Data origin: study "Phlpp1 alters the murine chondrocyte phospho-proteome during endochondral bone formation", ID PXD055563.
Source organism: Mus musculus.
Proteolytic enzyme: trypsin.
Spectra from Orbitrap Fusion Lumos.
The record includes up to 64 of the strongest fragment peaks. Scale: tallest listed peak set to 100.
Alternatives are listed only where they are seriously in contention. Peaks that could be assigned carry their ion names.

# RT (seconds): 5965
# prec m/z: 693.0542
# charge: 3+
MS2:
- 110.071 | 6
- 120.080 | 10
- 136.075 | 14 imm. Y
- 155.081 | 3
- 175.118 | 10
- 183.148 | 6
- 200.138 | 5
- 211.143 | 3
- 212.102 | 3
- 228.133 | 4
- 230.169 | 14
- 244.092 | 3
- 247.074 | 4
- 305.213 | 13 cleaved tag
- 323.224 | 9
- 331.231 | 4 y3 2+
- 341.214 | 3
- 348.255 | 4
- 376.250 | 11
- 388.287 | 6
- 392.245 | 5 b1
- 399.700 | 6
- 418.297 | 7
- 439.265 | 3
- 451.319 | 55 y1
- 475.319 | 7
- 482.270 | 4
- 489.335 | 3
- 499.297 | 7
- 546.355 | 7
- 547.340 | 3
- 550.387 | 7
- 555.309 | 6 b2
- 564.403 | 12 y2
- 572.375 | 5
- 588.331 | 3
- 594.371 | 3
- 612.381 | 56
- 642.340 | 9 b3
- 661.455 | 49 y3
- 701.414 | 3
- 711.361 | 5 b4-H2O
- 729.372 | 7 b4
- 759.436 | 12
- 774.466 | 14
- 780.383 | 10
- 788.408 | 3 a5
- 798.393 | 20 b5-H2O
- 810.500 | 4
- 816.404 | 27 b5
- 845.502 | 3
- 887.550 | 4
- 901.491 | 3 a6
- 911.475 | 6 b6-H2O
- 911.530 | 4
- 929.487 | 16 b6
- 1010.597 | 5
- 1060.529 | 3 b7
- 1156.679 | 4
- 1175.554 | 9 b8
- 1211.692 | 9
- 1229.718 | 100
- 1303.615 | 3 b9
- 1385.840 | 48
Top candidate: (tmtpro)-SYSSSLMDQIPIK(tmtpro)
Match confidence: 99%
Close rivals: none in contention
Calculated mass: 2076.1422 Da
Precursor error: -0.7 ppm
Share of listed intensity explained: 38%
Protein: Integrator complex subunit 2 (Ints2, Q80UK8)
Position in protein: 671-683
Organism: Mus musculus
Order not shown by the fragments: none
Apparently also in the isolation window: (tmtpro)-AVAIDLPGLGR, charge 2, m/z 693.43; its peaks: y1 175.118, b2 475.319, y5 499.297, b3 546.355, y6 612.381, b5 774.466, b6 887.550, y9 911.530, y10 1010.597